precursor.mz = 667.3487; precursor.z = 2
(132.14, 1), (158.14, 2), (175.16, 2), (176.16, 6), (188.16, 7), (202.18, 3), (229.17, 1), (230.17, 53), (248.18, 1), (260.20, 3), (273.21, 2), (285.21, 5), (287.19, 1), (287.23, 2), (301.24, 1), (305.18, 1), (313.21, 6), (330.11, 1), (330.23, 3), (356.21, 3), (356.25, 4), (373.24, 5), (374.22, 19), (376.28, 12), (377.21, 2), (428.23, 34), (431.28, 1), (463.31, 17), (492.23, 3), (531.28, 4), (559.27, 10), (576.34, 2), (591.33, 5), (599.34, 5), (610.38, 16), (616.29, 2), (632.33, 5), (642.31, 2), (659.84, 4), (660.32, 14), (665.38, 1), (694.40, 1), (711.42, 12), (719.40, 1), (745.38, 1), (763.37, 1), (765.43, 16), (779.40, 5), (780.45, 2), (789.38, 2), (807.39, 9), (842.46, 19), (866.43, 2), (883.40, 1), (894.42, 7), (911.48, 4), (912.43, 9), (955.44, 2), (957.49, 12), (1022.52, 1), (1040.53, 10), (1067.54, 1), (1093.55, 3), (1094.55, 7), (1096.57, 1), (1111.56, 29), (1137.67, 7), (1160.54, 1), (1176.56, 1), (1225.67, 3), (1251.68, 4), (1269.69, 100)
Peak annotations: y1 at 376.28, y2 at 463.31, y3 at 610.38, y4 at 711.42, y4²⁺ at 356.21, y5 at 842.46, y6 at 957.49, b1 at 377.21, b2 at 492.23, y4-NH3 at 694.40, b2-CH4SO at 428.23, b3-CH4SO at 559.27, b4-CH4SO at 660.32, b5-CH4SO at 807.39, b6-CH4SO at 894.42, tag ion at 230.17
Call: (tmt)-M(ox)DMTFSK(tmt)
Probability correct: 0.99
Precursor error: +0.4 ppm
Backbone bonds with an ion: 6 of 6
From protein: Apolipoprotein B-100 (APOB, P04114)
Taxon: Homo sapiens
Observed mass: 1332.683 Da
Order not shown by the fragments: none

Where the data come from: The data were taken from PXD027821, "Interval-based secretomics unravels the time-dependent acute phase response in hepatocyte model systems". Source organism: Homo sapiens. Experimental condition: material: secretome (cell culture supernatant). Protein digestion was performed with trypsin. Mass spectrometer: Q Exactive.